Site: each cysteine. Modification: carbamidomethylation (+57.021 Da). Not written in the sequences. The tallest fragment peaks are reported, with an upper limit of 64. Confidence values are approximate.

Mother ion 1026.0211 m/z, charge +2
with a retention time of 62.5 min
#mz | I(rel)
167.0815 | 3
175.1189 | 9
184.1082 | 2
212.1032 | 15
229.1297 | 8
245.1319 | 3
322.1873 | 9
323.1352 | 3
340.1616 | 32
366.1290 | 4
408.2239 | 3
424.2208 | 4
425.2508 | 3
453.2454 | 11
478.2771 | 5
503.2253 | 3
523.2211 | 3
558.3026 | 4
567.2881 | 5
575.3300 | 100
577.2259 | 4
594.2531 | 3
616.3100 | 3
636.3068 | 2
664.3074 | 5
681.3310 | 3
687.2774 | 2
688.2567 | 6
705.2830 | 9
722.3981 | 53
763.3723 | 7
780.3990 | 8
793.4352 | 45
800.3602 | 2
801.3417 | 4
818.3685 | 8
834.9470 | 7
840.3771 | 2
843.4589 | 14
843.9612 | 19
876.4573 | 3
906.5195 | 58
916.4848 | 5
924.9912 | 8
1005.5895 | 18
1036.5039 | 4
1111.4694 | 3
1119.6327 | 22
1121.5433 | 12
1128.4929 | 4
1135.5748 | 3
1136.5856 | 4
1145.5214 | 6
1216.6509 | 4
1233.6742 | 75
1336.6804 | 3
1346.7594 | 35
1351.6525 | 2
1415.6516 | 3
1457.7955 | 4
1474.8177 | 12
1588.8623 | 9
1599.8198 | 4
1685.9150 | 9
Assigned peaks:
  175.1189 y(1)
  322.1873 y(2)
  478.2771 y(4)
  575.3300 y(5)
  722.3981 y(6)
  793.4352 y(7)
  906.5195 y(8)
  1005.5895 y(9)
  1119.6327 y(10)
  1233.6742 y(11)
  1346.7594 y(12)
  1474.8177 y(13)
  1588.8623 y(14)
  1685.9150 y(15)
  843.4589 y(15) 2+
  924.9912 y(16) 2+
  366.1290 b(3)
  577.2259 b(5)
  705.2830 b(6)
  818.3685 b(7)
  1145.5214 b(10)
  558.3026 y(5)-NH3
  1216.6509 y(11)-NH3
  1457.7955 y(13)-NH3
  834.9470 y(15)-NH3 2+
  916.4848 y(16)-NH3 2+
  687.2774 b(6)-H2O
  688.2567 b(6)-NH3
  800.3602 b(7)-H2O
  801.3417 b(7)-NH3
  1128.4929 b(10)-NH3
  184.1082 internal PN-CO
  212.1032 internal PN
  340.1616 internal PNQ
  453.2454 internal PNQI
  503.2253 internal YPNQ
  567.2881 internal PNQIN
  681.3310 internal PNQINN
  843.9612 y(15) 2+ isotope
Candidate: SDYPNQINNVLAFPGVFR (confident)
Mods: none
Formula: C94H139N25O27
Monoisotopic mass: 2050.0272 Da
Precursor mass error: +0.2 ppm
Explained intensity: 87%
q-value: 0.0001
Source protein: Malic enzyme (me, P72661)
Taxon: Synechocystis sp.

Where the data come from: The biological source of the sample is Synechocystis sp. PCC 6803 substr. GT-I. Digestion of the proteins employed trypsin. Tandem mass spectra were obtained on Q Exactive HF by means of HCD fragmentation.